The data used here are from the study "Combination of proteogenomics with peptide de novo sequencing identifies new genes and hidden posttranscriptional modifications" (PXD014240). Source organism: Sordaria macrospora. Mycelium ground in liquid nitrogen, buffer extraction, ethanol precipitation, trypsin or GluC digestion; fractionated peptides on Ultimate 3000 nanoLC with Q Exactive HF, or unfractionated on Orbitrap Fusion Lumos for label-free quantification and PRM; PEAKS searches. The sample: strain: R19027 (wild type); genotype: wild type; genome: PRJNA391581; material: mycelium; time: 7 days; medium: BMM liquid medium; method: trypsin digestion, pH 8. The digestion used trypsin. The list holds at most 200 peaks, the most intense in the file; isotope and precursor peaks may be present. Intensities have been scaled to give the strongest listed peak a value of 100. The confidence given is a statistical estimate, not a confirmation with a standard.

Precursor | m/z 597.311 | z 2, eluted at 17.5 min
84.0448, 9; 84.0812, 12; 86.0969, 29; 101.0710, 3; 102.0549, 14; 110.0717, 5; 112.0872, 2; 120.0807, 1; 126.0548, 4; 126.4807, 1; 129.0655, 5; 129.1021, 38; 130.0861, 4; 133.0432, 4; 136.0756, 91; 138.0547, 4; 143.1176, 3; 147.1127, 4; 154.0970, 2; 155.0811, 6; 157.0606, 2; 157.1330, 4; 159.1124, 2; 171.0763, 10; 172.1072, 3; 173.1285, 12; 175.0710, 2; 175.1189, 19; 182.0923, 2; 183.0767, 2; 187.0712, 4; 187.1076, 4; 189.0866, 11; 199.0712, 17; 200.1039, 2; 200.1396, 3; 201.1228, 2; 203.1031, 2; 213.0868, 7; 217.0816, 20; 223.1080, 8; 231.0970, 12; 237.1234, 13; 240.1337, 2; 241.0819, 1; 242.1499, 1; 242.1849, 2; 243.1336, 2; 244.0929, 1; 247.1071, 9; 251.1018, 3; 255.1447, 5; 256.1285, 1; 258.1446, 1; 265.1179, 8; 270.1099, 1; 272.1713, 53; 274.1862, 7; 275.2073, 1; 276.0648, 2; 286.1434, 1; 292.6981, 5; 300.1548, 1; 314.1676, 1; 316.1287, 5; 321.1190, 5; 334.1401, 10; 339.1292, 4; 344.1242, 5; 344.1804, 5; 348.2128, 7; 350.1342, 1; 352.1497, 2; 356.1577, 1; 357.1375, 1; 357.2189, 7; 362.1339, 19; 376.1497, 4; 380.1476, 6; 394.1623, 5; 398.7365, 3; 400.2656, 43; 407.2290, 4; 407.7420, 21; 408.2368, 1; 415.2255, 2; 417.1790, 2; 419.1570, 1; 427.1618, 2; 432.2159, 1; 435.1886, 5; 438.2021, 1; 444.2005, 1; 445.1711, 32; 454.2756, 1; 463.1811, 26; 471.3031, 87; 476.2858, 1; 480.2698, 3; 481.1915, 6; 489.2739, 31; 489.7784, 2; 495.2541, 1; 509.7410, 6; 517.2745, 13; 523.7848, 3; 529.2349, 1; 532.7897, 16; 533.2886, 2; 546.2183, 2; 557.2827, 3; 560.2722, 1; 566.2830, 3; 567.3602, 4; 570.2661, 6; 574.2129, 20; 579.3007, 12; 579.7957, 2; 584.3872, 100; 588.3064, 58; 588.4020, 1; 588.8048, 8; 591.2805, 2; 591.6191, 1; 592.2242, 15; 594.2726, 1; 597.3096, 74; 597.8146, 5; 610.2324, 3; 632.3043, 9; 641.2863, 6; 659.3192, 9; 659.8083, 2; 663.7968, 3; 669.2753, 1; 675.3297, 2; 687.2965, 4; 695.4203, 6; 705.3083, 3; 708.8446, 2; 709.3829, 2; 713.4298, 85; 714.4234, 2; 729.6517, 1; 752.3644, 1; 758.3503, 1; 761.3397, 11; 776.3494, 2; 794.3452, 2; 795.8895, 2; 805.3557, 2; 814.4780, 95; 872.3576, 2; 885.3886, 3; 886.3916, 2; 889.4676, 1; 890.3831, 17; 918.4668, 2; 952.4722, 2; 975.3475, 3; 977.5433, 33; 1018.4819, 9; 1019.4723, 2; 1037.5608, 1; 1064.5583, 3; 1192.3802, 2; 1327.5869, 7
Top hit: ESYTELAKPR [0.99]
Modifications: none
Molecular formula: C52H84N14O18
Intensity explained: 72%
Bond coverage: 9 of 9
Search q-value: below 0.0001
Protein match: eIF-2-alpha kinase activator GCN1 (SMACR_07644, A0A8S8ZWV6)
Observed mass: 1192.607 Da
Stretches of unproven order: none
Matched peaks: y1 175.1189 | y2 272.1713 | y3 400.2656 | y4 471.3031 | y5 584.3872 | y5^2 292.6981 | y6 713.4298 | y6^2 357.2189 | y7 814.4780 | y7^2 407.7420 | y8 977.5433 | y8^2 489.2739 | y9^2 532.7897 | b2 217.0816 | b3 380.1476 | b4 481.1915 | b5 610.2324 | y2-NH3 255.1447 | y4-NH3 454.2756 | y5-NH3 567.3602 | y6-H2O 695.4203 | y6-H2O^2 348.2128 | y7-H2O^2 398.7365 | y8-H2O^2 480.2698 | y9-H2O^2 523.7848 | b2-H2O 199.0712 | b3-H2O 362.1339 | b4-H2O 463.1811 | b5-H2O 592.2242 | b6-H2O 705.3083 | b7-H2O 776.3494 | a1 102.0549 | a2 189.0866 | a3 352.1497 | p-H2O^2 588.3064 | p^2 597.3096 | AK internal 200.1396 | TE-CO internal 203.1031 | TE-H2O internal 213.0868 | SY-CO internal 223.1080 | TE internal 231.0970 | YT-CO internal 237.1234 | EL internal 243.1336 | YT-H2O internal 247.1071 | SY internal 251.1018 | YT internal 265.1179 | TEL internal 344.1804 | YTE-H2O internal 376.1497 | YTE internal 394.1623 | imm(E-H2O) 84.0448 | imm(K-NH3) 84.0812 | imm(L/I) 86.0969 | imm(R-NH3) 112.0872 | imm(Y) 136.0756 | y8^2 iso1 489.7784 | y9^2 iso1 533.2886 | p-H2O^2 iso1 588.8048 | p^2 iso1 597.8146